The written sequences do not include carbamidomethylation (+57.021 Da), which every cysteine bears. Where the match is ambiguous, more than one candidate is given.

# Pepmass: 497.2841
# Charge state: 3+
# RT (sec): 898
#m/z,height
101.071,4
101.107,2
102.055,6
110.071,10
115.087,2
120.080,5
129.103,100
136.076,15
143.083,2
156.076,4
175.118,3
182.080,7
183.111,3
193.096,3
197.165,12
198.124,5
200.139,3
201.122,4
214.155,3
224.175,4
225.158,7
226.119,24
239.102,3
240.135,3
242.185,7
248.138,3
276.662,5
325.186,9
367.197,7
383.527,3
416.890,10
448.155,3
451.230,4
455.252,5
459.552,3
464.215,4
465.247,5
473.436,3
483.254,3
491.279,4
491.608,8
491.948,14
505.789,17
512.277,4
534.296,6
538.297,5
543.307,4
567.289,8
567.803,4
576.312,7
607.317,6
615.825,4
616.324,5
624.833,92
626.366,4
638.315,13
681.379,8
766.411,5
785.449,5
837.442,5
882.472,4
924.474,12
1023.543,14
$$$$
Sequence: KLPQVSAKAAEKGY (confidence 99%)
Elemental formula: C67H112N18O20 | Calculated monoisotopic mass: 1488.8300 Da | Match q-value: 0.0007 | Protein's organism: Homo sapiens | Neutral mass: 1488.830 Da | Specificity: one end was not made by the enzyme | Order taken from the database: A9-E11
What each peak is: y1+ = 182.08; y2+ = 239.10; y3+ = 367.20; y6+ = 638.32; y7+ = 766.41; y8+ = 837.44; y9+ = 924.47; y10+ = 1023.54; y10++ = 512.28; y11++ = 576.31; y12++ = 624.83; y12+++ = 416.89; y13++ = 681.38; b2+ = 242.19; b12++ = 626.37; y11-NH3++ = 567.80; y12-H2O++ = 615.83; y12-NH3++ = 616.32; b2-H2O+ = 224.18; b2-NH3+ = 225.16; a1+ = 101.11; precursor-H2O+++ = 491.28; precursor-NH3+++ = 491.61; int. AA-CO = 115.09; int. AA = 143.08; int. PQ-CO = 198.12; int. AK = 200.14; int. PQ = 226.12; int. PQV = 325.19; int. PQVSA = 483.25; Q immonium = 101.07; E immonium = 102.06; Y immonium = 136.08

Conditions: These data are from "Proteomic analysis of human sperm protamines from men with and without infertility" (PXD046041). Sample origin: Homo sapiens. Sample conditions: material: sperm; extract: acid-extracted protamines, gel bands of protamine 1 and 2. Peptides were generated by digestion with chymotrypsin. MS/MS acquired on Orbitrap Fusion Lumos.